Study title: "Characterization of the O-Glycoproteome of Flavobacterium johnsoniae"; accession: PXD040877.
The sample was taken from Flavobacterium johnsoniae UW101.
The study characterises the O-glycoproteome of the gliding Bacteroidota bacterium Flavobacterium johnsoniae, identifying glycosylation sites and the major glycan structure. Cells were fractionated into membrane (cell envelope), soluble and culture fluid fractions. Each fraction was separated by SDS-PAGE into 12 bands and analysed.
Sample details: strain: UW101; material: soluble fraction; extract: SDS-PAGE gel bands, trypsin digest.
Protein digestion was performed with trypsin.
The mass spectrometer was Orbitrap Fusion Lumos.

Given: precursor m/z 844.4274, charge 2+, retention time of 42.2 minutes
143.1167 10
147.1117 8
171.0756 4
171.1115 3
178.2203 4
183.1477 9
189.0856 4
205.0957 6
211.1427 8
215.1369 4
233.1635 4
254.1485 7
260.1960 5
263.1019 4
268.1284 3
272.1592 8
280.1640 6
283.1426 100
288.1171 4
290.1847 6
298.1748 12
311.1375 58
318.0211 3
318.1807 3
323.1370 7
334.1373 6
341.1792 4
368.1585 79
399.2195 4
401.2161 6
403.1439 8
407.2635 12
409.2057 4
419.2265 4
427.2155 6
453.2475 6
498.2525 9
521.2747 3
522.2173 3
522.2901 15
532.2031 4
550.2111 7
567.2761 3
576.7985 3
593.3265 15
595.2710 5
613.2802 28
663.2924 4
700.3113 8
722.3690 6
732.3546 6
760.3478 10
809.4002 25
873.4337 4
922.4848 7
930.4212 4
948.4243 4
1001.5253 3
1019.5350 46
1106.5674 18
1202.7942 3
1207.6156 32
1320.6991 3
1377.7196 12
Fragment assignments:
147.1117 → y1
260.1960 → y2
407.2635 → y3
522.2901 → y4
593.3265 → y5
722.3690 → y6
809.4002 → y7
922.4848 → y8
1019.5350 → y9
1106.5674 → y10
1207.6156 → y11
1320.6991 → y12
1377.7196 → y13
311.1375 → b2
368.1585 → b3
1001.5253 → y9-18
283.1426 → a2
143.1167 → internal GI-28
171.0756 → internal TS-18
171.1115 → internal GI
183.1477 → internal PI-28
189.0856 → internal TS
205.0957 → internal FG
211.1427 → internal PI
215.1369 → internal IT
254.1485 → internal GIT-18
263.1019 → internal DF
272.1592 → internal GIT
280.1640 → internal SPI-18
288.1171 → internal SEA
298.1748 → internal SPI
318.1807 → internal FGI
334.1373 → internal ADF
399.2195 → internal ITSP
403.1439 → internal SEAD
419.2265 → internal FGIT
427.2155 → internal PISE
498.2525 → internal PISEA
613.2802 → internal PISEAD
Rank 1: YFGITSPISEADFIK, almost certain, 99%
Modifications: none
Chemical formula: C80H118N16O24
Mass error: -6.1 ppm
Bonds covered: 13 of 14
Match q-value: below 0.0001
Source protein: Protein translocase subunit SecA (secA, A5F9W6)
Taxon: Flavobacterium johnsoniae
Neutral mass: 1686.840 Da
Order not fixed by the main ion series: Y1-F2